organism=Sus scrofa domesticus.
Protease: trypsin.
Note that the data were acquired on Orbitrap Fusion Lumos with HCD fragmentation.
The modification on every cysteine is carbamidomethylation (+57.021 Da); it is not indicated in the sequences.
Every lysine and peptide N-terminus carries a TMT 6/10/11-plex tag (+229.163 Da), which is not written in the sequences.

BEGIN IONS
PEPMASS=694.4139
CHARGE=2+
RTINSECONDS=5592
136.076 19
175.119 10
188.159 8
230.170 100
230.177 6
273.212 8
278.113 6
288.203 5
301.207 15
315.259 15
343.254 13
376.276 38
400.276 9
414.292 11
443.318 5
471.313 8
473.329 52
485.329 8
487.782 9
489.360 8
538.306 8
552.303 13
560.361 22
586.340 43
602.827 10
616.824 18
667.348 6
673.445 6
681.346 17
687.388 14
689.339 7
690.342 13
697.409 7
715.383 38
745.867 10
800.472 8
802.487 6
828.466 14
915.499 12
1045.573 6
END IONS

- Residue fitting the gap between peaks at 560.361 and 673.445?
  For a gap of 113.084, the match is leucine or isoleucine (L/I), with residue mass 113.084.

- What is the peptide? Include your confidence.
  LGADEISPK
Confidence: near certain, 99%
Other candidates: none in contention

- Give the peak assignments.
  230.17: intact tag, 315.26: a_1, 343.25: b_1, 376.28: y_1, 400.28: b_2, 443.32: a_3, 471.31: b_3, 473.33: y_2, 560.36: y_3, 586.34: b_4, 673.45: y_4, 687.39: a_5, 715.38: b_5, 800.47: a_6, 802.49: y_5, 828.47: b_6, 915.50: b_7, 1045.57: y_8

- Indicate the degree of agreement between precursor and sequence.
  m/z (calc) = 694.4135; error = +0.6 ppm.

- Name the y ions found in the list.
  y1, y2, y3, y4, y5 and y8.

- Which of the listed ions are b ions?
  b1, b2, b3, b4, b5, b6 and b7.

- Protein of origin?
  Unconventional myosin-Ic (A0A480XYS9), residues 963 to 971; it is shared, with other genes numbering 4.